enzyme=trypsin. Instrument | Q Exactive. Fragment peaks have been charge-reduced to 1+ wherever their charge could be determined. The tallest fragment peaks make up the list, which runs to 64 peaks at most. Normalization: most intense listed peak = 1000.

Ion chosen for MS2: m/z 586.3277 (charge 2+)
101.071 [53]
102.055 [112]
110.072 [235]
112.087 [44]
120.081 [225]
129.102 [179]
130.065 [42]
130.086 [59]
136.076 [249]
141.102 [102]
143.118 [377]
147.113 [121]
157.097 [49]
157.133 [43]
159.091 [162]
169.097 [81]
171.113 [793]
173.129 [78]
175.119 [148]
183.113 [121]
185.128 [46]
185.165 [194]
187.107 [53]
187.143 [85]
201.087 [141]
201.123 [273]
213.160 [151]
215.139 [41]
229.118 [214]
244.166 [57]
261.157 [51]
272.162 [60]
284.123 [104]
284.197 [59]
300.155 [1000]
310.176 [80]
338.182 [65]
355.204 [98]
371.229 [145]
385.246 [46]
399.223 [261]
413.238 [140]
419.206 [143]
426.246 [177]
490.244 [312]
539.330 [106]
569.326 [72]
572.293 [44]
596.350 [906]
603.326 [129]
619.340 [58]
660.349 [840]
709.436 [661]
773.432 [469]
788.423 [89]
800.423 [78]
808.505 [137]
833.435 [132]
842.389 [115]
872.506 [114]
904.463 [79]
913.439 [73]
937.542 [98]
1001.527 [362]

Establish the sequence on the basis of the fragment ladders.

A neutral mass of 1170.641 Da follows from the precursor at m/z 586.3277 with charge 2+.

The y series goes from the C-terminus, and its starting value is water plus a proton (19.018):
y1 175.119: +156.101 = R
y3 419.206: +244.087 = a gap consistent with D + E, or M(+15.99) + P
y4 490.244: +71.038 = A
y5 603.326: +113.082 = L/I
y6 660.349: +57.023 = G
y7 773.432: +113.083 = L/I
y8 872.506: +99.074 = V
What remains between the final y ion and the whole peptide (MH+)? 299.14 = an unassigned stretch

The b series goes from the N-terminus, and its starting value is a proton (1.007):
b2 171.113: +170.106 = a gap consistent with A + V, or G + L/I
b3 300.155: +129.042 = E
b4 399.223: +99.068 = V
b6 569.326: +170.103 = a gap consistent with A + V, or G + L/I

What the steps support is {170.106}EVLGLA{244.087}R; they leave the rest open. Any L could be I.

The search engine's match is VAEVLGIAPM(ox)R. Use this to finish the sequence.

170.106 Da is VA, whose residues add up to 170.106.
244.087 Da is PM(ox), whose residues add up to 244.088.
Peptide mass: 1170.643 Da (calculated).

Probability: 99%
Matched peaks: 175.119 is y1, 419.206 is y3, 490.244 is y4, 603.326 is y5, 660.349 is y6, 773.432 is y7, 872.506 is y8, 171.113 is b2, 300.155 is b3, 399.223 is b4, 569.326 is b6, 426.246 is y4-CH4SO, 539.330 is y5-CH4SO, 596.350 is y6-CH4SO, 709.436 is y7-CH4SO, 808.505 is y8-CH4SO, 937.542 is y9-CH4SO, 143.118 is a2, 272.162 is a3, 371.229 is a4, 141.102 is int AP-CO, 157.133 is int IA-CO, 169.097 is int AP, 185.128 is int IA, 185.165 is int VL-CO, 201.087 is int AE, 201.123 is int EV-CO, 213.160 is int VL, 229.118 is int EV, 284.197 is int LGI, 413.238 is int AEVL, 102.055 is immonium E, 112.087 is immonium R-NH3